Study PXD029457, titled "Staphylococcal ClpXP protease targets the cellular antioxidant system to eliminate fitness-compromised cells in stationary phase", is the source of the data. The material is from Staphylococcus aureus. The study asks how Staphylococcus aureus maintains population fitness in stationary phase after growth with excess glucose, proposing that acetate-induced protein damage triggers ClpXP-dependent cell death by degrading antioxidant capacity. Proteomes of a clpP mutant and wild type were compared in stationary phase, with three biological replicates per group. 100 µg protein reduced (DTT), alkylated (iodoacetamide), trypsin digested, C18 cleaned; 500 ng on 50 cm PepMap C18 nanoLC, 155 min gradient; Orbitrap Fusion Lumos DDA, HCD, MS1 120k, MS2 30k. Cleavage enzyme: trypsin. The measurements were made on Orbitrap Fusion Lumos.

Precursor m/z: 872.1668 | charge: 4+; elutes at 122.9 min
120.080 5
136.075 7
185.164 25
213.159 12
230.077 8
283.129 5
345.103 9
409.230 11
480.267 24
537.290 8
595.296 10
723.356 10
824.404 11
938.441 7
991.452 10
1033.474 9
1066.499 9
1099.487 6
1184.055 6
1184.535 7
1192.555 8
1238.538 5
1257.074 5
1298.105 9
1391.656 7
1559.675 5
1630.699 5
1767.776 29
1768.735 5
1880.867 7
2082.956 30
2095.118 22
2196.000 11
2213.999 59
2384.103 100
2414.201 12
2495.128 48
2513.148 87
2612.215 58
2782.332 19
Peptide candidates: {"VLNDDFGLVEGLMTTIHAYTGD[+57.0215]QNTQDAPHR": "possible", "VLNDDFGLVEGLMTTIH[+57.0215]AYTGDQNTQDAPHR": "unlikely"}
The peaks do not settle the modification site.
Annotation (top candidate):
409.230,y_3
480.267,y_4
595.296,y_5
723.356,y_6
824.404,y_7
938.441,y_8
1066.499,y_9
1238.538,y_10
1559.675,y_13
1630.699,y_14
1767.776,y_15
1880.867,y_16
991.452,y_17^2
2082.956,y_18
2213.999,y_19
2384.103,y_21
1192.555,y_21^2
2513.148,y_22
1257.074,y_22^2
2612.215,y_23
2782.332,y_25
1391.656,y_25^2
213.159,b_2
1033.474,y_18-NH3^2
2196.000,y_19-H2O
1184.055,y_21-NH3^2
2495.128,y_22-H2O
1298.105,y_23-NH3^2
185.164,a_2
230.077,ND internal
345.103,NDD internal
120.080,Imm-F
136.075,Imm-Y